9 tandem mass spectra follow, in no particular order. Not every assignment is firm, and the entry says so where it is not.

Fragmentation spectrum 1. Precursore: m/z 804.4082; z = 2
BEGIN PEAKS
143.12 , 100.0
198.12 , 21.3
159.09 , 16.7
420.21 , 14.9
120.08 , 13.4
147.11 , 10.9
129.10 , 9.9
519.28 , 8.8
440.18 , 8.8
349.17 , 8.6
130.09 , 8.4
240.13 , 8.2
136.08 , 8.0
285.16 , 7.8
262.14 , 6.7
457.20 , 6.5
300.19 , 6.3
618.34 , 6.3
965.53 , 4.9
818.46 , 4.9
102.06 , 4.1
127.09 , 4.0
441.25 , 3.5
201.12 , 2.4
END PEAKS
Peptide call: DKLNGDFSIVVASDK (90%)
Calculated monoisotopic mass: 1606.8203 Da | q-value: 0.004 | Organism: Rattus norvegicus | Observed mass: 1606.802 Da | Termini: one end was not made by the enzyme
Assigned peaks: 120.08 = F immonium; 129.10 = y(1)-H2O; 130.09 = y(1)-NH3; 147.11 = y(1); 262.14 = y(2); 285.16 = internal LNG; 300.19 = internal SIV; 349.17 = y(3); 420.21 = y(4); 519.28 = y(5); 618.34 = y(6); 818.46 = y(8); 965.53 = y(9)

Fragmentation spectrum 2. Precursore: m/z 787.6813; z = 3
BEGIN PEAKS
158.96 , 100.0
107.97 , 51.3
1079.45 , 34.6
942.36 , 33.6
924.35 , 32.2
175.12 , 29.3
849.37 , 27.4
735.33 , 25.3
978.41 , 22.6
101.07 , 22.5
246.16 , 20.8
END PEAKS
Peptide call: C(cam)PHTEDTTIQVTENGESSQ(deam)AR (80%); else C(cam)PHTEDTTIQVTEN(deam)GESSQAR (5%)
Same sequence; the site is what is uncertain.
Organism: Rattus norvegicus | Observed mass: 2360.022 Da
Assigned peaks (best match): 101.07 = Q immonium; 175.12 = y(1); 246.16 = y(2); 735.33 = y(7); 849.37 = y(8); 924.35 = b(8)-H2O; 942.36 = b(8); 978.41 = y(9); 1079.45 = y(10)

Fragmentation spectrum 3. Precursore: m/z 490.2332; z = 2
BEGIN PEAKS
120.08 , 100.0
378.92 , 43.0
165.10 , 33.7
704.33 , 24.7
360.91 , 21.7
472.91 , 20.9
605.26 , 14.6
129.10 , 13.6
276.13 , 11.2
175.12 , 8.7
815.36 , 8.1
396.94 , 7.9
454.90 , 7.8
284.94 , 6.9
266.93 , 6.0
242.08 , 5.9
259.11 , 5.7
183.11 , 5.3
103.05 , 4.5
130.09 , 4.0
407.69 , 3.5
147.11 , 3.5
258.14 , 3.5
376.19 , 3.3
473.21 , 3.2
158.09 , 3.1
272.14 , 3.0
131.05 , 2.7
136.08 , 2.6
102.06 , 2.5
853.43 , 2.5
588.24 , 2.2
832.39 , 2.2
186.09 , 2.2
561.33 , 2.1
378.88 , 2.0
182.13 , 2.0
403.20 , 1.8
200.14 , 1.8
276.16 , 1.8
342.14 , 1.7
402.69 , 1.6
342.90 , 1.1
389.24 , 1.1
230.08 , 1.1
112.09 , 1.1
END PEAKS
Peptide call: FQVDNSNR (99%)
Calculated monoisotopic mass: 978.4519 Da | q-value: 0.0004 | Observed mass: 978.452 Da
Assigned peaks: 112.09 = R-NH3 immonium; 120.08 = F immonium; 158.09 = y(1)-NH3; 175.12 = y(1); 230.08 = internal DN; 259.11 = b(2)-NH3; 272.14 = y(2)-NH3; 276.13 = b(2); 376.19 = y(3); 407.69 = y(7)-H2O^2+; 588.24 = y(5)-NH3; 605.26 = y(5); 704.33 = y(6); 815.36 = y(7)-NH3; 832.39 = y(7)

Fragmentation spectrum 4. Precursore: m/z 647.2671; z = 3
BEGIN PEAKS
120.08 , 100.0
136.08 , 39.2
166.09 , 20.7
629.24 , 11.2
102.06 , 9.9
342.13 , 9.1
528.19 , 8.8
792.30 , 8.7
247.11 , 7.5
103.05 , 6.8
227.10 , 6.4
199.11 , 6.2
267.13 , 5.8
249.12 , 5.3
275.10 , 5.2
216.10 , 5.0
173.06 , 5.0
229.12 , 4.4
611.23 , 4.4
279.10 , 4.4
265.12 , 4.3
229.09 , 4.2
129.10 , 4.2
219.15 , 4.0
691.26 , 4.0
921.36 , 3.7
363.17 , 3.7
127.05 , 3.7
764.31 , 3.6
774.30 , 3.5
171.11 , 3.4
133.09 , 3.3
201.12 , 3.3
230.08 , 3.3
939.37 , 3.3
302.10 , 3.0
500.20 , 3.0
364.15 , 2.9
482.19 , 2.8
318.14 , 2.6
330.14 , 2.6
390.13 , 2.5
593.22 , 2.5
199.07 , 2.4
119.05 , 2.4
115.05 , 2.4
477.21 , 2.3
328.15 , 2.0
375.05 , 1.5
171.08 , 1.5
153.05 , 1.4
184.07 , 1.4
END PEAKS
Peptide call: TPEDGEYFVEYDGGNTF (99%)
Calculated monoisotopic mass: 1938.7796 Da | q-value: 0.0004 | Observed mass: 1938.779 Da | Termini: one end was not made by the enzyme
Assigned peaks: 102.06 = E immonium; 115.05 = internal GG; 120.08 = F immonium; 136.08 = Y immonium; 166.09 = y(1); 171.11 = a(2); 173.06 = internal DG; 199.11 = b(2); 201.12 = internal VE-CO; 216.10 = internal NT; 227.10 = internal PE; 229.09 = internal GGN; 229.12 = internal VE; 230.08 = internal DGG; 249.12 = y(2)-H2O; 267.13 = y(2); 279.10 = internal YD; 302.10 = internal EDG; 328.15 = b(3); 330.14 = internal GGNT; 342.13 = internal PED; 363.17 = y(3)-H2O; 364.15 = y(3)-NH3; 477.21 = y(5)-H2O; 482.19 = b(5)-H2O; 500.20 = b(5); 528.19 = internal PEDGE; 593.22 = y(6)-NH3; 611.23 = b(6)-H2O; 629.24 = b(6); 691.26 = internal PEDGEY; 764.31 = a(7); 774.30 = b(7)-H2O; 792.30 = b(7); 921.36 = b(8)-H2O; 939.37 = b(8)

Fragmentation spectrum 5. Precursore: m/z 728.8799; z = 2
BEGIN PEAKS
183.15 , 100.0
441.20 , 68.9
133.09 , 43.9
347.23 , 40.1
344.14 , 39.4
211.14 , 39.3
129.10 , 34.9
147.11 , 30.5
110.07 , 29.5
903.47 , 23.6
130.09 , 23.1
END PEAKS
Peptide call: PLDDIVENVDSLK (90%)
Calculated monoisotopic mass: 1455.7457 Da | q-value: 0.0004 | Observed mass: 1455.745 Da
Assigned peaks: 129.10 = y(1)-H2O; 130.09 = y(1)-NH3; 147.11 = y(1); 183.15 = a(2); 211.14 = b(2); 344.14 = internal LDD; 347.23 = y(3); 441.20 = b(4); 903.47 = y(8)

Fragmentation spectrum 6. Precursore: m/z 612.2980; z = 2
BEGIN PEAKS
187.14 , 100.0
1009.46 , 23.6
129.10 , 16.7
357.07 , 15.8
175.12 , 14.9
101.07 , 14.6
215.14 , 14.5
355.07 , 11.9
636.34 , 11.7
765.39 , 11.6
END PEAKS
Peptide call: TIEDEALYNR (90%)
Calculated monoisotopic mass: 1222.5830 Da | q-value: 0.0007 | Organism: Rattus norvegicus | Observed mass: 1222.581 Da | Termini: one end was not made by the enzyme
Assigned peaks: 175.12 = y(1); 187.14 = a(2); 215.14 = b(2); 636.34 = y(5); 765.39 = y(6); 1009.46 = y(8)

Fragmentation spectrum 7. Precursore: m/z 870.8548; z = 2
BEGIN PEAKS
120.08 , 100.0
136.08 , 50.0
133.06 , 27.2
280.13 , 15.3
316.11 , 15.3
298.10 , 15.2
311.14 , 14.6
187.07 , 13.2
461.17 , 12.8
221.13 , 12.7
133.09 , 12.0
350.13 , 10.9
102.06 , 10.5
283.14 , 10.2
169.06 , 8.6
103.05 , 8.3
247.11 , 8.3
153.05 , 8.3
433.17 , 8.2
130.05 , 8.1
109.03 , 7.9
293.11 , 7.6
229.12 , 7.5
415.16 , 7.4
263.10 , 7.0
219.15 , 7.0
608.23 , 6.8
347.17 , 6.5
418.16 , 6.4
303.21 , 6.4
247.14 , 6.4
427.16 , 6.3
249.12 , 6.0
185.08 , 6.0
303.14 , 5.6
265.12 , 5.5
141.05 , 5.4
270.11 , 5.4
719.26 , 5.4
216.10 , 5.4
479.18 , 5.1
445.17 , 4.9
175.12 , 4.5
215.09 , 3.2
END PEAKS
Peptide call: EGEYFVEYDGGNTFN (90%)
Calculated monoisotopic mass: 1739.6951 Da | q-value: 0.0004 | Organism: Rattus norvegicus | Observed mass: 1739.695 Da | Termini: one end was not made by the enzyme
Assigned peaks: 102.06 = a(1); 120.08 = F immonium; 133.06 = y(1); 136.08 = Y immonium; 169.06 = b(2)-H2O; 187.07 = b(2); 216.10 = internal NT; 219.15 = internal FV-CO; 221.13 = internal TF-CO; 229.12 = internal VE; 247.14 = internal FV; 249.12 = internal TF; 263.10 = y(2)-NH3; 265.12 = internal EY-CO; 280.13 = y(2); 283.14 = internal YF-CO; 293.11 = internal EY; 298.10 = b(3)-H2O; 311.14 = internal YF; 316.11 = b(3); 350.13 = internal GEY; 461.17 = b(4)-H2O; 479.18 = b(4); 608.23 = b(5)-H2O

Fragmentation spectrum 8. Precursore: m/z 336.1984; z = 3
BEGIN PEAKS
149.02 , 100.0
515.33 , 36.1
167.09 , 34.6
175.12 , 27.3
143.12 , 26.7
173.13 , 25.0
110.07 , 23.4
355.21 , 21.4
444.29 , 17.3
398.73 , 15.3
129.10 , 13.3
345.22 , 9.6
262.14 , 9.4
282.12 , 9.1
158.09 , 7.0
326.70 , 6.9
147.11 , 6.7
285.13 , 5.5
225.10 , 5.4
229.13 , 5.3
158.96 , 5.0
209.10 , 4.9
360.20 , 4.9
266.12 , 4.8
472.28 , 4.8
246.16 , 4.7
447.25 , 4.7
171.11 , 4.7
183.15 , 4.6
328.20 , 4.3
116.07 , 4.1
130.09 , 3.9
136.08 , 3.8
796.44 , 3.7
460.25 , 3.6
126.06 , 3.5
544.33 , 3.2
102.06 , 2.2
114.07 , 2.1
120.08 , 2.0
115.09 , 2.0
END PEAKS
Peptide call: IPSH(cam)AVVAR (75%)
Observed mass: 1005.573 Da
Assigned peaks: 110.07 = H immonium; 158.09 = y(1)-NH3; 175.12 = y(1); 183.15 = a(2); 229.13 = y(2)-NH3; 246.16 = y(2); 328.20 = y(3)-NH3; 345.22 = y(3); 355.21 = y(6)^2+; 398.73 = y(7)^2+; 444.29 = y(4); 447.25 = y(8)^2+; 515.33 = y(5); 796.44 = y(7)

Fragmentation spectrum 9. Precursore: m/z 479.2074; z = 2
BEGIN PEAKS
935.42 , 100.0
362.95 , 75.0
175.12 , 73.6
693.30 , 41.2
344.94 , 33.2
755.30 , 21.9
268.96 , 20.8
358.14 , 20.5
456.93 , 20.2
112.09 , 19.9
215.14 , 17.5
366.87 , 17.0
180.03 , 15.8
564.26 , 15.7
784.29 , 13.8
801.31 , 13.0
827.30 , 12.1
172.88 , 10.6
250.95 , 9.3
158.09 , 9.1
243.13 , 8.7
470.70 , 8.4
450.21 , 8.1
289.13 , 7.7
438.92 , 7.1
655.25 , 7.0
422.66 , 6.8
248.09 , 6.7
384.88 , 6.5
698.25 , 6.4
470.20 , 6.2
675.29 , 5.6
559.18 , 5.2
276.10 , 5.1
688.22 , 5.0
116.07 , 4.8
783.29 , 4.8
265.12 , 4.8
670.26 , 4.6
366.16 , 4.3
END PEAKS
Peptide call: IEENGSMR plus a sodium ion in place of a proton (+21.982 Da), site not determined (90%)
Observed mass: 956.400 Da
Assigned peaks: 112.09 = R-NH3 immonium; 158.09 = y(1)-NH3; 175.12 = y(1); 265.12 = b(2); 289.13 = y(2)-NH3; 366.16 = a(3); 422.66 = y(7)^2+; 450.21 = y(4); 470.20 = precursor-H2O^2+; 470.70 = precursor-NH3^2+; 564.26 = y(5); 675.29 = y(6)-H2O; 693.30 = y(6); 755.30 = a(7); 783.29 = b(7); 827.30 = y(7)-NH3

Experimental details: The sample was obtained from Rattus norvegicus. The study defines the protein composition of scent marks deposited by female rats and compares it with voided urine and clitoral gland extracts to identify the tissue origin of scent proteins. Samples come from Brown Norway and Wistar Han laboratory females and from wild-caught females, and were analysed by label-free quantitative proteomics. Digest: trypsin.